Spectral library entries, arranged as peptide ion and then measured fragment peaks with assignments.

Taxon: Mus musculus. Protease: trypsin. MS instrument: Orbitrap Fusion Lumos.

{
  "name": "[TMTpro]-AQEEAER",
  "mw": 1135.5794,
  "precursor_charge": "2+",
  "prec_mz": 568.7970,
  "moz": [981.465,1136.585,980.462,979.459,175.119,977.449,1006.451,964.441,375.198,762.394,633.352,504.241,976.452,961.433,376.251,907.422,504.309,963.439,833.430,959.426,230.170,889.398,158.092,761.341,269.124,201.087,734.399,258.108,832.378,633.284,305.214,287.134,358.172,387.150,241.082,807.354,304.162,605.357,116.070,370.124,744.315,112.087,348.256,441.161,312.119,825.367,440.177,340.161,921.434,259.092,486.230,458.188,226.118,607.275,487.214,115.086,369.140,423.150,905.414,919.423,286.144,173.092,200.103,157.108,352.114,559.792],
  "abundance": [100.0,56.9,32.8,31.8,31.2,19.0,17.5,16.4,15.3,13.0,12.5,11.8,11.2,10.8,8.2,8.2,7.8,6.4,5.7,5.6,4.7,4.5,4.4,4.3,3.9,3.6,3.3,3.3,2.9,2.9,2.9,2.8,2.7,2.7,2.6,2.4,2.2,2.1,2.0,2.0,1.8,1.8,1.8,1.7,1.7,1.6,1.6,1.6,1.6,1.6,1.6,1.4,1.4,1.4,1.4,1.3,1.3,1.3,1.2,1.1,1.1,1.1,1.1,1.1,1.0,1.0],
  "ion": ["","precursor","","","y1","","","","y3","b4","b3","y4","","","b1","","b2","","b5","","","","y1-17","y6","","","a4","","","y5","intact tag","y2-17","y3-17","QEE internal","","","y2","a3","","","y6-17","imm. R-17","a1","","","","","","","","y4-18","QEEA internal","","","y4-17","","QEE-18 internal","","","","","","","y1-18","","precursor-18^2"]
}
Estimated probability: 0.99

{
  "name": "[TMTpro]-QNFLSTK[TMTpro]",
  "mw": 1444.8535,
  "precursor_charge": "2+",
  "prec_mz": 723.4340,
  "moz": [451.319,548.372,230.170,305.214,647.367,1289.737,608.143,404.282,564.153,136.075,120.080,331.193,694.384,590.133,110.071,419.256,639.399,546.143,807.468,433.272,376.287,448.095,518.326,547.368,175.119,1288.733,388.287,238.138,689.387,476.089,547.316,552.367,1068.537,223.107,323.225,193.097,232.177,1222.591,194.121,748.395,391.069,607.410,974.521,278.113,609.210,1286.726,795.438,290.059,851.460,894.502,195.076,981.500,522.358,468.276,275.692,171.076,617.394,1038.519,752.481,1051.524,794.438,1226.605,334.048,173.149,1026.466,181.097,241.082,667.219,551.316,614.384,819.489,736.450,450.316,355.197,240.097,199.071,198.135,333.243,623.227,619.373,383.707,490.332,532.850,531.344,259.092,240.145,376.251,158.092,1229.892,362.235,691.358,452.282,856.469,862.381,455.745,227.102,222.156,1426.300,684.445,316.694],
  "abundance": [100.0,90.1,62.9,60.0,52.7,47.7,47.2,46.6,40.1,37.5,36.7,30.0,29.6,28.9,28.4,27.0,26.0,25.1,24.7,23.7,23.4,22.7,21.9,20.6,20.1,19.7,19.4,17.1,16.2,16.0,16.0,14.8,14.7,14.6,14.3,14.1,14.0,13.3,13.1,12.8,12.1,12.1,11.7,10.4,10.4,10.0,10.0,9.6,9.4,9.2,8.7,8.7,8.1,8.0,8.0,7.9,7.8,7.8,7.7,7.7,7.6,7.5,7.4,7.3,7.3,7.1,7.0,7.0,6.9,6.9,6.9,6.8,6.6,6.6,6.6,6.5,6.5,6.5,6.4,6.4,6.3,6.3,6.3,6.3,6.2,6.2,6.0,5.9,5.9,5.9,5.8,5.7,5.7,5.6,5.6,5.4,5.4,5.3,5.3,5.3],
  "ion": ["y1","","","intact tag","","","","","","","imm. F","","b3","","","","y3","","b4","b1","","","","","","","","","","","b2","y2","","","","","","","","","","","","","","","","","","b5","","","","","","","","","y4","","","","","","","","","","","","","","","","","","","","","","","","","","","","","","","","","","","","","","","","",""]
}
Estimated probability: 0.99

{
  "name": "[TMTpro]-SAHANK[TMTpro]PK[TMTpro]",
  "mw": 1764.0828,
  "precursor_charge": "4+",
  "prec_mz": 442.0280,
  "moz": [463.283,110.071,548.372,600.341,392.246,305.214,451.319,388.287,728.446,572.346,726.440,435.288,230.170,445.272,671.379,175.118,614.320,364.251,1010.632,547.351,420.241,534.284,1165.753,393.214,374.235,939.596,530.362,414.278,725.435,802.448,181.586,209.103,461.303,490.840,274.689,323.224,370.703,588.309,618.388,450.315,547.862,158.092,785.420,505.256,566.344,724.356,724.434,232.176,316.669,642.316,376.229,175.086,362.235,575.347,136.075,348.257,445.220,590.394,300.179,304.211,654.404,319.209,175.156,181.107,736.358,1299.731,938.588,723.432,609.365,141.066,248.193,169.060,729.499,297.201,222.157,729.368,728.379,1016.447,1296.723,938.198,727.368,507.274,1167.409,523.269,195.076,174.153,159.076,155.044,1357.292,171.076,1010.433,1197.317,178.166,143.117,228.155,1015.570,936.583,1104.110,1018.563,173.149],
  "abundance": [100.0,90.8,55.4,53.5,52.8,51.0,37.8,33.7,32.4,23.2,21.0,20.3,20.1,17.3,13.4,10.0,6.6,6.2,6.1,6.0,5.9,5.9,5.7,5.4,5.3,5.2,5.2,4.9,4.8,4.8,4.8,4.6,4.4,4.3,4.1,3.8,3.8,3.6,3.6,3.5,3.5,3.4,3.4,3.4,3.1,3.1,3.1,3.0,3.0,2.9,2.9,2.8,2.8,2.8,2.7,2.7,2.7,2.7,2.6,2.5,2.5,2.3,2.3,2.2,2.2,2.2,2.1,2.1,2.1,2.0,2.0,2.0,1.9,1.9,1.8,1.8,1.8,1.7,1.7,1.6,1.5,1.5,1.5,1.5,1.5,1.5,1.4,1.4,1.4,1.4,1.3,1.3,1.3,1.3,1.3,1.3,1.3,1.2,1.2,1.2],
  "ion": ["b2","imm. H","y2","b3","b1","intact tag","y1","","","a3","","a2","","b2-18","b4","","","a1","","NK[TMTpro] internal","","","y5","b5^2","","","y2-18","","","","","AH internal","","y3^2","y2^2","","","","ANK[TMTpro] internal","","y4^2","","b5","","","","","","","","","","","","","","","","","","","","","AH-28 internal","","","","","b6^2","","","","","","","","","","","","","","","","","","","","","","","","","","","","","","",""]
}
Estimated probability: 0.99

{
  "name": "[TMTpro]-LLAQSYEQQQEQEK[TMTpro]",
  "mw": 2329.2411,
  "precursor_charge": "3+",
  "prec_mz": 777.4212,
  "moz": [451.319,531.382,602.419,799.498,418.298,136.075,730.477,240.097,817.509,580.362,305.214,230.170,1109.615,388.287,564.403,837.461,547.359,646.426,980.573,708.420,390.303,663.471,207.112,351.129,691.393,368.155,962.560,258.108,546.356,241.081,350.134,223.107,257.124,794.457,562.352,212.102,239.113,948.500,386.166,323.224,251.099,216.097,952.575,819.452,762.540,260.087,369.140,633.389,120.080,619.445,175.119,235.107,618.433,503.386,1237.668,293.113,195.076,789.513,690.408,146.092,702.484,232.176,223.071,110.071,965.514,230.113,444.154,171.076,198.087,315.111,462.162,1336.671,301.714,213.087,304.210,497.196,995.549,243.108,365.742,376.251,563.400,200.103,479.188,404.282,181.588,119.049,155.081,679.431,893.525,450.317,461.303,773.521,167.081,956.005,221.128,665.288,799.183,818.459,159.091,136.072],
  "abundance": [100.0,64.2,59.1,58.1,56.8,42.3,41.6,40.5,39.1,35.9,34.4,32.1,25.6,24.9,21.9,21.6,19.5,17.2,16.8,16.7,16.2,15.0,14.1,13.7,13.7,13.1,12.2,11.8,11.4,11.1,10.3,9.7,8.9,8.6,8.6,8.5,8.1,7.9,7.9,7.7,7.5,7.5,7.3,6.9,6.9,6.8,6.7,6.7,6.4,6.3,6.1,6.1,6.0,5.8,5.8,5.7,5.6,5.5,5.5,5.5,5.5,5.2,5.0,5.0,4.9,4.8,4.6,4.6,4.6,4.5,4.5,4.1,4.0,4.0,3.9,3.9,3.8,3.8,3.8,3.6,3.5,3.5,3.4,3.4,3.3,3.3,3.3,3.3,3.2,3.1,3.0,3.0,2.9,2.9,2.9,2.8,2.8,2.7,2.7,2.7],
  "ion": ["y1","b2","b3","b5-18","b1","imm. Y","b4","EQ-18 internal","b5","y2","intact tag","","b7","","","y4","","","b6","y3","a1","","","","y3-17","EQQ-18 internal","b6-18","EQ internal","","","","","QQ internal","","y2-18","","","y5-17","EQQ internal","","","QS internal","a6","y4-18","","","","","","","","","","a2","b8","YE internal","","a5","y3-18","","a4","","","","y5","EQ-28 internal","","","QS-18 internal","","","","","","","","","","","","","AQ internal","","","","","","","","","","","","","","","","","",""]
}
Estimated probability: 0.99

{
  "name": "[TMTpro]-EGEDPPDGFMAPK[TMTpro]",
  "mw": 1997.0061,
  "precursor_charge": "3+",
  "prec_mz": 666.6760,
  "moz": [735.346,548.372,451.319,1176.674,434.256,120.080,305.214,230.170,620.320,1101.499,486.234,310.139,1166.726,675.398,717.336,1322.847,388.287,367.160,689.341,619.408,832.399,508.340,547.341,270.108,707.352,110.071,359.027,420.241,323.224,1044.476,750.452,175.118,213.086,452.282,806.423,564.403,183.149,769.394,326.170,468.223,376.250,416.703,232.176,1843.122,606.304,136.075,1172.667,404.282,774.483,580.360,592.326,406.262,491.277,1248.566,778.430,167.081,389.181,1998.098,141.102,159.091,514.229,547.369,663.360,552.366,181.580,385.171,203.102,569.271,175.156,623.367,781.439,314.134,881.523,706.348,248.193,231.097,638.365,768.392,185.092,249.097,173.149,155.081,1070.671,288.119,266.124,734.347,183.112,564.848,284.123,729.400,116.070,620.361,520.347,1688.008,248.113,244.092,225.042,461.812,922.493,196.060],
  "abundance": [100.0,95.9,47.5,30.4,24.6,24.4,22.9,19.6,16.6,15.0,15.0,14.6,14.2,13.9,13.3,12.5,11.6,11.3,9.4,9.2,9.0,8.7,8.3,8.1,8.1,8.0,7.7,7.0,6.6,5.2,4.9,4.9,4.9,4.8,4.8,4.7,4.6,4.3,3.9,3.9,3.7,3.6,3.5,3.4,3.4,3.4,3.2,3.2,3.2,3.0,3.0,2.9,2.9,2.9,2.8,2.6,2.6,2.6,2.6,2.5,2.4,2.4,2.4,2.4,2.4,2.3,2.2,2.2,2.2,2.2,2.2,2.2,2.1,2.1,2.0,1.9,1.9,1.9,1.9,1.8,1.8,1.8,1.8,1.8,1.7,1.7,1.7,1.7,1.6,1.6,1.6,1.6,1.6,1.6,1.5,1.5,1.5,1.5,1.5,1.4],
  "ion": ["b4","y2","y1","","b1","imm. F","intact tag","","b3","b8","","DPP internal","","","b4-18","","","PPDG internal","","y3","b5","","","PDG internal","a4","","","","","b7","y4","","DP internal","","","","","","","","","","","","","","","","","","a3","a1","b2","b9","","","","","","","PPDGF internal","","","","","","","","","","","","","","","","","","DP-28 internal","","","","","","","","","","","","","","","","","","","","",""]
}
Estimated probability: 0.99